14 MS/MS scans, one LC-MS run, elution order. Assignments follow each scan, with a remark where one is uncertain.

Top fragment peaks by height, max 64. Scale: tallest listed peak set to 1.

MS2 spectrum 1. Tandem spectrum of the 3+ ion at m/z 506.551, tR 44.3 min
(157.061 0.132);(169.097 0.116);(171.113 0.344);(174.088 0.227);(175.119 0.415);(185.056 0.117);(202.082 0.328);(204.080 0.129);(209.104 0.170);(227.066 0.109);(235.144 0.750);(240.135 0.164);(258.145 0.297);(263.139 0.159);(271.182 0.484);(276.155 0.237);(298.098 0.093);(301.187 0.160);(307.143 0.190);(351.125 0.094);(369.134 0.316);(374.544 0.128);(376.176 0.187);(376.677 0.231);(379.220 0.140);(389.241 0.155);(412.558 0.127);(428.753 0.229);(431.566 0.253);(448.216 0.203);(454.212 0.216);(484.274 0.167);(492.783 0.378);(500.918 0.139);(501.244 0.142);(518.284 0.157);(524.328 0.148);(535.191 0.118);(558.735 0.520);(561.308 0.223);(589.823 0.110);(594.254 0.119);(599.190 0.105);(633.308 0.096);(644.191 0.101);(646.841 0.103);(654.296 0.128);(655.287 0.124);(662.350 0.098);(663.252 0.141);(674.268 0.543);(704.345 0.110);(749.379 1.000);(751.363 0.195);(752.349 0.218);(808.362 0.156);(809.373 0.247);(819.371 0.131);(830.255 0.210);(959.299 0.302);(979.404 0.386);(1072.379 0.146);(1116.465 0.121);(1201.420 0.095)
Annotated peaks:
171.113  b2
258.145  y2-H2O
276.155  y2
369.134  int. C[Carbamidomethyl]AH
389.241  y3
518.284  y4
558.735  y9 2+
594.254  y10 2+
633.308  y5
674.268  y11 2+
704.345  y6
819.371  y7
979.404  y8
1116.465  y9
What it could be:
* AVC[Carbamidomethyl]AHC[Carbamidomethyl]DADELEK [very high]
Mods: carbamidomethylation on C3 and carbamidomethylation on C6
Elemental formula: C60H96N18O24S2
Monoisotopic mass: 1516.6286 Da
Organism: Ruegeria pomeroyi
Precursor neutral mass: 1516.631 Da
Stretches of unproven order: A1-V2, E12-K13

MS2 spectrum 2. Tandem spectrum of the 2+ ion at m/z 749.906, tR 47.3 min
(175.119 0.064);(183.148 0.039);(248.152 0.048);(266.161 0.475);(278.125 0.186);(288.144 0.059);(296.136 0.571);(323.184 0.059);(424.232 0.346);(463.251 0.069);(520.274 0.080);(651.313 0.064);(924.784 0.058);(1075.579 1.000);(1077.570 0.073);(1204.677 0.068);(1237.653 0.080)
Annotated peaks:
266.161  int. HK
278.125  b3-H2O
296.136  b3
323.184  int. GHK
424.232  b4
463.251  y5
520.274  y6
651.313  y7
1075.579  y11
What it could be:
* TGHKPITLMGGGTTK [high]
Mods: none
Elemental formula: C64H111N19O20S
Monoisotopic mass: 1497.7973 Da
Organism: Ruegeria pomeroyi
Precursor neutral mass: 1497.797 Da
Stretches of unproven order: T1-H3, P5-L8, G11-K15

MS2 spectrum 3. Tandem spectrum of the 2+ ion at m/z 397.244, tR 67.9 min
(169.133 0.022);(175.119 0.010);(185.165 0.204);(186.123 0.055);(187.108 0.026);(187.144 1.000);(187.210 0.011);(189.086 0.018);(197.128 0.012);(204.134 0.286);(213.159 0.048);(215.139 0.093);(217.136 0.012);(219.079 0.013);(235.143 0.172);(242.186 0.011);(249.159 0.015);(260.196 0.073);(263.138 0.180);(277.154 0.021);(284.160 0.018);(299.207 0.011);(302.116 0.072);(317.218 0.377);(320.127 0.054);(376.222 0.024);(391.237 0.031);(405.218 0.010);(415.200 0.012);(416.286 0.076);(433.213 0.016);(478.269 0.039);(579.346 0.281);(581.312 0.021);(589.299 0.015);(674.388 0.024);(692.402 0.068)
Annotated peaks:
185.165  int. VL-CO
186.123  y2-H2O
187.108  y2-NH3
187.144  a2
197.128  b2-H2O
204.134  y2
213.159  int. VL
215.139  b2
235.143  int. YV-CO
249.159  int. IY-CO
263.138  int. YV
277.154  int. IY
299.207  y3-H2O
317.218  y3
376.222  int. IYV
416.286  y4
579.346  y5
What it could be:
* TIYVLGK [very high]
Mods: none
Elemental formula: C38H64N8O10
Monoisotopic mass: 792.4745 Da
Precursor neutral mass: 792.473 Da
Stretches of unproven order: T1-I2, G6-K7

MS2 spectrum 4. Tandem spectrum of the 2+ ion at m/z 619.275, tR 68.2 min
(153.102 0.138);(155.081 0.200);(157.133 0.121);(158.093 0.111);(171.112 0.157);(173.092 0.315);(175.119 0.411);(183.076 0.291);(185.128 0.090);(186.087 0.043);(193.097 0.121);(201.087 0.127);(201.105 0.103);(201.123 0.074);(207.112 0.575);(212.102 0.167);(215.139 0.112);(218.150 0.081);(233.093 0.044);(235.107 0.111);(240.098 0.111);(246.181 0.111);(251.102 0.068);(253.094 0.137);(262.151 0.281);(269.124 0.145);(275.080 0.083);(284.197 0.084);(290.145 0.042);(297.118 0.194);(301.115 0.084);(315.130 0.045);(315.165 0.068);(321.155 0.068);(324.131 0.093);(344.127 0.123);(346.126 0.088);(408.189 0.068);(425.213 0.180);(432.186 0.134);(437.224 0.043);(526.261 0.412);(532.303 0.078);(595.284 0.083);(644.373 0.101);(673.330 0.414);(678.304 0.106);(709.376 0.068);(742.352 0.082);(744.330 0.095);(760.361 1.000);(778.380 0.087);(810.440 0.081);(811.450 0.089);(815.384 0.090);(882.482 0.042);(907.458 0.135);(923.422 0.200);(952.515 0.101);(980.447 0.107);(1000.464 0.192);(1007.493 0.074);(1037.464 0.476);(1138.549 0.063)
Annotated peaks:
158.093  y1-NH3
173.092  a2
175.119  y1
183.076  b2-H2O
186.087  int. AGG
201.087  b2
207.112  int. SF-CO
233.093  int. YS-H2O
235.107  int. SF
240.098  b3-H2O
251.102  int. YS
262.151  y2
297.118  b4-H2O
315.130  b4
408.189  y3-NH3
425.213  y3
526.261  y4
673.330  y5
742.352  y6-H2O
760.361  y6
923.422  y7
980.447  y8
1037.464  y9
What it could be:
* EAGGYSFTYSR [very high]
Mods: none
Elemental formula: C55H76N14O19
Monoisotopic mass: 1236.5411 Da
Organism: Ruegeria pomeroyi
Precursor neutral mass: 1236.535 Da
Stretches of unproven order: E1-A2

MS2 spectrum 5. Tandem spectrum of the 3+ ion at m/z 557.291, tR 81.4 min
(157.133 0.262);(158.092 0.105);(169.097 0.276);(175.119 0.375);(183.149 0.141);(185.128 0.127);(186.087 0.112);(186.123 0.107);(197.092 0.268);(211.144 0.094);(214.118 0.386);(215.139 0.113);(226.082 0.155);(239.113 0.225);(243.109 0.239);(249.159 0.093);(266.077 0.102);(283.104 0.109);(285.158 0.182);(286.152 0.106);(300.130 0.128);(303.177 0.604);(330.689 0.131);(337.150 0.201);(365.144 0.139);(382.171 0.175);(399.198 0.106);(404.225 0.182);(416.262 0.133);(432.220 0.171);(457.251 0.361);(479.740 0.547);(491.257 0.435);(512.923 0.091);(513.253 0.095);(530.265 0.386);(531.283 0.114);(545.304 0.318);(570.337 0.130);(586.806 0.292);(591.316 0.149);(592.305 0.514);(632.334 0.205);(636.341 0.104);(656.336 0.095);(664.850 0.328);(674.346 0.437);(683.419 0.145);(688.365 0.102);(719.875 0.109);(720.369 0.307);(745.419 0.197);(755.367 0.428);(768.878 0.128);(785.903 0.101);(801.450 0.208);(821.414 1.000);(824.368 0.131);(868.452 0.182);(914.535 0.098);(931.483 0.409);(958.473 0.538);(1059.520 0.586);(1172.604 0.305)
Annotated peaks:
158.092  y1-NH3
175.119  y1
186.087  int. QG
186.123  a2
197.092  b2-NH3
214.118  b2
215.139  int. IT
239.113  int. TH
243.109  int. NQ
285.158  int. QGV
286.152  y2-NH3
300.130  int. NQG
303.177  y2
382.171  b4-NH3
399.198  b4
432.220  y3
479.740  y7 2+
530.265  y8 2+
545.304  y4
586.806  y9 2+
636.341  y10 2+
656.336  y5-H2O
664.850  y11 2+
674.346  y5
719.875  y12-H2O 2+
720.369  y12-NH3 2+
785.903  y13 2+
821.414  y6
958.473  y7
1059.520  y8
1172.604  y9
What it could be:
* VNQGVITHFELEQR [very high]
Mods: none
Elemental formula: C73H116N22O23
Monoisotopic mass: 1668.8584 Da
Organism: Ruegeria pomeroyi
Precursor neutral mass: 1668.851 Da
Stretches of unproven order: none
Apparently also in the isolation window: LKDAYPILYTSATGR, 3+, precursor 556.97. Ions: y4 404.225, y5 491.257, b5 591.316, y6 592.305, b6 688.365, y7 755.367, b7 801.450, y8 868.452, b8 914.535

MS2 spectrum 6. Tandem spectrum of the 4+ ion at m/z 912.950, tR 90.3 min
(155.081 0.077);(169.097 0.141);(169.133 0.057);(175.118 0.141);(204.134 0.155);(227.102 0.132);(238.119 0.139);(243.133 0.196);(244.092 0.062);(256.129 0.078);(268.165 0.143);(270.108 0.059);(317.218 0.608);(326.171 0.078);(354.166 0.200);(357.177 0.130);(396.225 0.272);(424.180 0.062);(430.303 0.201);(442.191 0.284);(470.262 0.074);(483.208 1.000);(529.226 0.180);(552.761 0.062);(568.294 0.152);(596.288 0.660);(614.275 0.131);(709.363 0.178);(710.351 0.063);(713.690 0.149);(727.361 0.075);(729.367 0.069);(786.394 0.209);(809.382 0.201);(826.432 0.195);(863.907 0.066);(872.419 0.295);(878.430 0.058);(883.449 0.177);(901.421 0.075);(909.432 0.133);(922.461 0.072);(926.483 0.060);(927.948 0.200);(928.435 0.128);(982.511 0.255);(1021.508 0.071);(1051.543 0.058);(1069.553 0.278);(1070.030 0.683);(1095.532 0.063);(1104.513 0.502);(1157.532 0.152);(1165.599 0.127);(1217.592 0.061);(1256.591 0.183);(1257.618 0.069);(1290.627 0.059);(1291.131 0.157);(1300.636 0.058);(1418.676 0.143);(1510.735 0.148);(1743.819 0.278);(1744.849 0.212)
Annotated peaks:
175.118  y1
238.119  int. SPA-H2O
256.129  int. SPA
268.165  int. PGI
270.108  int. DPG
326.171  int. PEV
396.225  int. PGIQ
442.191  int. PASAD
552.761  y9 2+
614.275  b6
713.690  y19 3+
727.361  b7
826.432  b8
863.907  y15-NH3 2+
872.419  y15 2+
878.430  y7
883.449  b9
927.948  y16-NH3 2+
982.511  b10
1021.508  y18 2+
1051.543  b11-H2O
1069.553  b11
1070.030  y19 2+
1104.513  y9
1217.592  y10
1290.627  y24 2+
1291.131  y24 2+ isotope
1418.676  y12
1510.735  b16
1743.819  y15
What it could be:
* KSDPADIVGVSPASADPGIQPEVSNLPEESTKEER [high]
Mods: none
Elemental formula: C154H250N42O60
Monoisotopic mass: 3647.7802 Da
Organism: Ruegeria pomeroyi
Precursor neutral mass: 3647.771 Da
Stretches of unproven order: K1-D6, P12-D16, G18-Q20, P21-V23, S24-N25, P27-E28, E29-E34

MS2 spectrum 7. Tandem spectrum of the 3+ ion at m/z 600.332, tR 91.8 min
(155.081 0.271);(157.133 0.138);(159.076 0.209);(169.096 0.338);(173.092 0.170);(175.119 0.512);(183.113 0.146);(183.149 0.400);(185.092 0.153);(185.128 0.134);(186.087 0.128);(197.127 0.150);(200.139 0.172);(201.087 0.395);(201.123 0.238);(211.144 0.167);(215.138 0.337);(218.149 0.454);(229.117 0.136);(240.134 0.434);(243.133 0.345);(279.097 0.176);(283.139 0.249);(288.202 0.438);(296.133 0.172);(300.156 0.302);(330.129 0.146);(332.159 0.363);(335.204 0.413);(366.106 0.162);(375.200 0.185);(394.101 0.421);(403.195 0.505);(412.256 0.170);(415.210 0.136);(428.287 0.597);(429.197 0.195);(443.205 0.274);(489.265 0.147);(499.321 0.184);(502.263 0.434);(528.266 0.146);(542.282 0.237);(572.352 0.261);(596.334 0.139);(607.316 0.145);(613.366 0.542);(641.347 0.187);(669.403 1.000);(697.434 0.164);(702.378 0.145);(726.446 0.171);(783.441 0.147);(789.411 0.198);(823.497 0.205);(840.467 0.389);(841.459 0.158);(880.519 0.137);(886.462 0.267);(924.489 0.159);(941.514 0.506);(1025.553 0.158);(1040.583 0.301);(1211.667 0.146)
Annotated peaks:
159.076  b2
175.119  y1
240.134  b3-H2O
283.139  int. PGQ
288.202  y2
332.159  int. PAY
335.204  y6 2+
403.195  int. PAYA
502.263  int. PAYAV
572.352  y5
669.403  y6
783.441  y7
840.467  y8
924.489  y9-NH3
941.514  y9
1040.583  y10
What it could be:
* GTVPAYAVVTGNPGQVIR [very high]
Mods: none
Elemental formula: C80H131N23O24
Monoisotopic mass: 1797.9737 Da
Organism: Ruegeria pomeroyi
Precursor neutral mass: 1797.974 Da
Stretches of unproven order: G1-T2, V3-V8, G14-V16
Apparently also in the isolation window: IEAEVVYDGPINAPIAK, 3+, precursor 600.32. Ions: y2 218.149, b2 243.133, y4 428.287, y5 499.321, b5 542.282, y6 613.366, b6 641.347, y7 726.446, y8 823.497, y9 880.519

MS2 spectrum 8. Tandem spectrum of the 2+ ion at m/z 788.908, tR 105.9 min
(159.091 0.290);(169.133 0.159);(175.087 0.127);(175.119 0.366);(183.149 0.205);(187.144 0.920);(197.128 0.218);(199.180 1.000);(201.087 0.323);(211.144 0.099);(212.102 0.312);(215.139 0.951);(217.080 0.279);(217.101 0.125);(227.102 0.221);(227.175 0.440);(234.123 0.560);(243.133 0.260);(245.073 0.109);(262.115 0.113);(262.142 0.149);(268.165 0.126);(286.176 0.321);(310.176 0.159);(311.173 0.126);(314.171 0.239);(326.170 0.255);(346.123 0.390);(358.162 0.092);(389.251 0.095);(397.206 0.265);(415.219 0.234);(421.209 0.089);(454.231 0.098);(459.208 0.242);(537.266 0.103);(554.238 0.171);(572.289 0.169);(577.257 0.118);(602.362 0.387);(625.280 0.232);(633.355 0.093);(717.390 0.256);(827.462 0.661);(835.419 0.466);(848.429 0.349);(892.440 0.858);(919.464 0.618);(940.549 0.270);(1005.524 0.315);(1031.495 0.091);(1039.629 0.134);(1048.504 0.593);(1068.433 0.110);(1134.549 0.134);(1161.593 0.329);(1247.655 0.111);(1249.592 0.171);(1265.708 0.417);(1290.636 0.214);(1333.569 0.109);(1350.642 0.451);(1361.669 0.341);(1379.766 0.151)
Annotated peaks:
199.180  a2
227.175  b2
268.165  int. LGP
310.176  y2
346.123  int. TDE
358.162  int. DEL
397.206  int. ELGP
421.209  y3-H2O
459.208  int. ITDE
572.289  b5
625.280  y5
835.419  y7
892.440  y8
1005.524  y9
1249.592  y11
1350.642  y12
What it could be:
* LITDELGPLADEYK [very high]
Mods: none
Elemental formula: C71H113N15O25
Monoisotopic mass: 1575.8032 Da
Organism: Ruegeria pomeroyi
Precursor neutral mass: 1575.801 Da
Stretches of unproven order: D4-E5, P8-L9, A10-E12, Y13-K14
Apparently also in the isolation window: TLAELEAMDNVTLR, 2+, precursor 788.41. Ions: y1 175.119, b2 215.139, b3 286.176, y3 389.251, b4 415.219, y5 602.362, y6 717.390, y7 848.429, y8 919.464, y9 1048.504, y10 1161.593, y11 1290.636, y12 1361.669

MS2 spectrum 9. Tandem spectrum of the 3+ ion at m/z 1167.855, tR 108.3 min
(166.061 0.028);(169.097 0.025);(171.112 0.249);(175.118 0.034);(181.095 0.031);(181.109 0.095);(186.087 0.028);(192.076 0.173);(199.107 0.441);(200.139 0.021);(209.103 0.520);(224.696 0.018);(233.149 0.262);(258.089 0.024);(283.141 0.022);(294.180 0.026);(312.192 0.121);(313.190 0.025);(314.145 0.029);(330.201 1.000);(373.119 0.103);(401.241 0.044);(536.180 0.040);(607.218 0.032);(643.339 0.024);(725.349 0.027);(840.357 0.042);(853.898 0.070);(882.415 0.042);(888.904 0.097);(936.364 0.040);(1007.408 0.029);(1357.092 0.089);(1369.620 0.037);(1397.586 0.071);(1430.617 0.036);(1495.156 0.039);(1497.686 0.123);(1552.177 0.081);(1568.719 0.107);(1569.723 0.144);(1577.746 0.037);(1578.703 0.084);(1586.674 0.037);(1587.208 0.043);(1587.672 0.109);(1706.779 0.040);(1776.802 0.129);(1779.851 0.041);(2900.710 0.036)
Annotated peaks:
169.097  int. AP
171.112  int. PT-CO
181.095  int. PT-H2O
181.109  a2
186.087  int. NA
199.107  int. PT
209.103  b2
233.149  y2
258.089  int. PC[Carbamidomethyl]
283.141  int. GGAP
312.192  y3-H2O
314.145  int. QGGA
330.201  y3
373.119  int. PC[Carbamidomethyl]D
401.241  y4
536.180  int. PC[Carbamidomethyl]DY
607.218  int. PC[Carbamidomethyl]DYA
643.339  y7
725.349  b7
840.357  b8
888.904  b16 2+
1586.674  b30 2+
1706.779  y32-H2O 2+
1776.802  b16
What it could be:
* AHPFTGNDLHLNMQEAPC[Carbamidomethyl]DYASGNAFQGGAPTI [high]
Mods: carbamidomethylation on C18
Elemental formula: C151H221N43O50S2
Monoisotopic mass: 3500.5514 Da
Organism: Ruegeria pomeroyi
Precursor neutral mass: 3500.543 Da
Stretches of unproven order: A1-H2, P3-N7, L9-A16, P17-F26, Q27-G29, T32-I33

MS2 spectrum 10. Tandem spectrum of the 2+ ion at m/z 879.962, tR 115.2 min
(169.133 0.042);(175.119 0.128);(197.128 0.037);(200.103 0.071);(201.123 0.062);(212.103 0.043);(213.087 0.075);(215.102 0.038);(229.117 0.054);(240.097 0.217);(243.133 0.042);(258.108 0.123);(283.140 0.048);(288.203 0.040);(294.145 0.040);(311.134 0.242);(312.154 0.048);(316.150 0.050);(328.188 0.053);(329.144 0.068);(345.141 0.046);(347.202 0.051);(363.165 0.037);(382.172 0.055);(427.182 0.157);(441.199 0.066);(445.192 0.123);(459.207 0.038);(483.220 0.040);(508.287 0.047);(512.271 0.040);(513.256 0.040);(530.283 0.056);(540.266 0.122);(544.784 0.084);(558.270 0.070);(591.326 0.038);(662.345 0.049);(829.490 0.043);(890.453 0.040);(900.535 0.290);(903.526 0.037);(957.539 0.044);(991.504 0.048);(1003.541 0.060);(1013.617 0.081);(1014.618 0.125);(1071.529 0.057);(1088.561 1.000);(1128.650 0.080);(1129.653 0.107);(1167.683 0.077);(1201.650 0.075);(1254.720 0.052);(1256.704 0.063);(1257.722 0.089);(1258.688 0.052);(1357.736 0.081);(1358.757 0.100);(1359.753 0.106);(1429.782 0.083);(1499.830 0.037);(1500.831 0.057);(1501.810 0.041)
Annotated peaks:
175.119  y1
213.087  b2-H2O
312.154  b3-H2O
316.150  int. TVD
328.188  int. VDL
363.165  int. SQF
427.182  b4-H2O
445.192  b4
530.283  a5
540.266  b5-H2O
544.784  y9 2+
558.270  b5
991.504  y8
1071.529  y9-NH3
1088.561  y9
1201.650  y10
What it could be:
* ETVDLIPGSQFHLFR [high]
Mods: none
Elemental formula: C81H123N21O23
Monoisotopic mass: 1757.9101 Da
Organism: Ruegeria pomeroyi
Precursor neutral mass: 1757.909 Da
Stretches of unproven order: E1-D4, G8-F14
Apparently also in the isolation window: EQAATQDLPVLMLTAR, 2+, precursor 878.97. Ions: b2 258.108, b3 329.144, y3 347.202, y5 591.326, y8 900.535, y9 1013.617, y11 1256.704, y14 1499.830

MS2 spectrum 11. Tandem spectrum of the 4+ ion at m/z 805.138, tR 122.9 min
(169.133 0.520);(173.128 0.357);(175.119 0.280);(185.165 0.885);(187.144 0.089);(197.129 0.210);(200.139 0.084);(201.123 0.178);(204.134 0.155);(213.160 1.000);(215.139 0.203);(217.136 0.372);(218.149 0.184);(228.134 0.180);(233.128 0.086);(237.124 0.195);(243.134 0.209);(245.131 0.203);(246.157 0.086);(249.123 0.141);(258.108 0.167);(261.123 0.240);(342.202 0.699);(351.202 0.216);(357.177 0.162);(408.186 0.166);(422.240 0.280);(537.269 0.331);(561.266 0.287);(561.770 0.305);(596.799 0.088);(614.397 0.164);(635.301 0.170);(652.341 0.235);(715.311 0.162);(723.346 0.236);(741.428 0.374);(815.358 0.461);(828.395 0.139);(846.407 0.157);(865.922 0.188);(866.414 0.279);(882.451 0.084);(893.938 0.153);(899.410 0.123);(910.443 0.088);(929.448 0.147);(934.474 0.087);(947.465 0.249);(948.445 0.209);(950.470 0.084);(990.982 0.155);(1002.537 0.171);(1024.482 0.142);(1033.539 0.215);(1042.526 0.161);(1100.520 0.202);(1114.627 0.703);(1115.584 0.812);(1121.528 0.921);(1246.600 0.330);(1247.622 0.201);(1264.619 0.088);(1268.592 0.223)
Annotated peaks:
200.139  y2-H2O
201.123  y2-NH3
217.136  a2
218.149  y2
245.131  b2
715.311  b8-H2O
828.395  b9-H2O
846.407  b9
865.922  y16 2+
929.448  b10-H2O
947.465  b10
1042.526  b11-H2O
1115.584  y10
1246.600  y11
What it could be:
* LMSEGGSAITLTYYGAEQVMPHYNVMGVAK [low]
Precursor neutral mass: 3216.523 Da

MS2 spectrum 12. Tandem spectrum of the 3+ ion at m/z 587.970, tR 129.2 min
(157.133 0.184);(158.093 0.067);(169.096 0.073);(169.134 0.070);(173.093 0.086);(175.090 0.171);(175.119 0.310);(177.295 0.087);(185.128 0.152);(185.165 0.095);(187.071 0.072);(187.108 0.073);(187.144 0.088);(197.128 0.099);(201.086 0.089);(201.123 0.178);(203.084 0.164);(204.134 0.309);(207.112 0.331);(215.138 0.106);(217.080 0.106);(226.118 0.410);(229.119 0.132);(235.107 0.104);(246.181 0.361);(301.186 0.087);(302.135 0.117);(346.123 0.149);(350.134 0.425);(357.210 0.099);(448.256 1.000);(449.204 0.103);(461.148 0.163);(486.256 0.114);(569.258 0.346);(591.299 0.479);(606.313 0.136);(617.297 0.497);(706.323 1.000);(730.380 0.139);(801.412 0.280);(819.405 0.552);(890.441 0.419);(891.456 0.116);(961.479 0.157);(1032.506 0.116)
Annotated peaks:
157.133  int. AI-CO
173.093  int. EA-CO
175.090  a2
185.128  int. AI
187.144  int. IT-CO
197.128  int. IT-H2O
201.086  int. EA
201.123  int. LD-CO
203.084  b2
215.138  int. IT
217.080  int. SE
229.119  int. LD
246.181  y2
302.135  int. TEA
346.123  int. SEE
357.210  y3-H2O
461.148  int. DSEE
486.256  y4-H2O
591.299  y5
617.297  b6
706.323  y6
730.380  b7
801.412  b8
819.405  y7
890.441  y8
961.479  y9
1032.506  y10
What it could be:
* MAITEALAAALDSEEVK [very high]
Mods: none
Elemental formula: C75H128N18O28S
Monoisotopic mass: 1760.8866 Da
Organism: Ruegeria pomeroyi
Precursor neutral mass: 1760.888 Da
Stretches of unproven order: M1-A2, I3-A6, S13-E15, V16-K17

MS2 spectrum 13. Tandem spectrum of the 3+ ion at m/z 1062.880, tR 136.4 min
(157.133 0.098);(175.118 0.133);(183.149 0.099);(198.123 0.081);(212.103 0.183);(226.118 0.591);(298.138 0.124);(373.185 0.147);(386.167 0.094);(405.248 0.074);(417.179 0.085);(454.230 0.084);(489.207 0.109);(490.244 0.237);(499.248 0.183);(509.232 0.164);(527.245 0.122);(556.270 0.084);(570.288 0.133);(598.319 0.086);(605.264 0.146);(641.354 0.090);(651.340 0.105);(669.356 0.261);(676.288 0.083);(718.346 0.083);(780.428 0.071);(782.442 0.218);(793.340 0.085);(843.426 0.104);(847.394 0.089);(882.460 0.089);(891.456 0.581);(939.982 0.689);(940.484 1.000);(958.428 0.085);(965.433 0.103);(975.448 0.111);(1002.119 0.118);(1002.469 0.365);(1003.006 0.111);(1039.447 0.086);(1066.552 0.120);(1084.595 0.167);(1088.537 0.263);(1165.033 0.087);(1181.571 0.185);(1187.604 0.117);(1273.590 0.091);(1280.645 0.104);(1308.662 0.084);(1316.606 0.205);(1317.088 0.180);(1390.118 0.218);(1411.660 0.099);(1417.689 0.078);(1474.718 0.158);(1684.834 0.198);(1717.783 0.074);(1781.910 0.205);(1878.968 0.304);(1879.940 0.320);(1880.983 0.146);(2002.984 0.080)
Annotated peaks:
175.118  y1
298.138  int. PAE
386.167  b5
405.248  int. PPPI
490.244  y3
499.248  b6
527.245  int. PAEGAT
570.288  b7
605.264  y4
651.340  b8-H2O
669.356  b8
718.346  y5
782.442  b9
847.394  y6
882.460  y15-H2O 2+
891.456  y15 2+
939.982  y16 2+
940.484  y16 2+ isotope
958.428  y7-NH3
975.448  y7
1088.537  y8
1187.604  y9
1308.662  b15
1417.689  y11
1474.718  y12
1684.834  y14
1781.910  y15
1878.968  y16
What it could be:
* AGEGAIAVLPAEGATPPPIGTEVIQELDWER [very high]
Mods: none
Elemental formula: C142H224N36O47
Monoisotopic mass: 3185.6245 Da
Organism: Ruegeria pomeroyi
Precursor neutral mass: 3185.618 Da
Stretches of unproven order: A1-A5, P10-T15, P18-I19, T21-E22, W29-E30

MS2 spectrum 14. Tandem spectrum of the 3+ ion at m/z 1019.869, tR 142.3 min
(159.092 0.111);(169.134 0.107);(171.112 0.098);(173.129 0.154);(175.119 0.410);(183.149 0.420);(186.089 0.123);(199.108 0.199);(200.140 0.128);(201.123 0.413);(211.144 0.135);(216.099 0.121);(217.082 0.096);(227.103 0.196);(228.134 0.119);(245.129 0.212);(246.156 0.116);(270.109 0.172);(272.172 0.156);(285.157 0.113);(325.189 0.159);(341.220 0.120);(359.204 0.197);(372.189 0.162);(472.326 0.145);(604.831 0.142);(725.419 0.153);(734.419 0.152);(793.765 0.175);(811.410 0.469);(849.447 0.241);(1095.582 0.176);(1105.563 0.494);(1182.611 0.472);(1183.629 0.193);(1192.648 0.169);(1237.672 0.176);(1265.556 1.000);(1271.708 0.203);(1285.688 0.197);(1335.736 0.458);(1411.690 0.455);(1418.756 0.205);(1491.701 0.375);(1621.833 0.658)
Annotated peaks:
171.112  int. VA
173.129  a2
175.119  y1
183.149  int. PL-CO
199.108  int. TP
200.140  int. QV-CO
201.123  b2
211.144  int. PL
216.099  int. SQ
217.082  int. DT
228.134  int. QV
246.156  y2
325.189  int. PLN
359.204  y6-NH3 2+
472.326  y4
734.419  y6
811.410  y14 2+
849.447  y7
1095.582  y9
1105.563  b11-H2O
1182.611  y10
1335.736  b13
1411.690  y12
1418.756  b14-H2O
1621.833  y14
What it could be:
* LSQVAHSLADTLVTPLNDSFVDFDLLAR [high]
Mods: none
Elemental formula: C137H217N35O44
Monoisotopic mass: 3056.5819 Da
Organism: Ruegeria pomeroyi
Precursor neutral mass: 3056.585 Da
Stretches of unproven order: L1-S2, Q3-V13, P15-L16, N17-D18, F20-V21, F23-D24

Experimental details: Organisms in this study: Alteromonas macleodii and Ruegeria pomeroyi DSS-3. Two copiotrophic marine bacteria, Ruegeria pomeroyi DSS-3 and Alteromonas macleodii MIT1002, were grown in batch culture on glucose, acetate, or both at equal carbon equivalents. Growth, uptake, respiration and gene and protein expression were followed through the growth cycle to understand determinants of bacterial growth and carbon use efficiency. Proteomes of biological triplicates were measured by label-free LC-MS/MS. The sample: strain: DSS-3; material: cells; medium: acetate. Proteins were digested with trypsin. Tandem mass spectra were obtained on Orbitrap Fusion.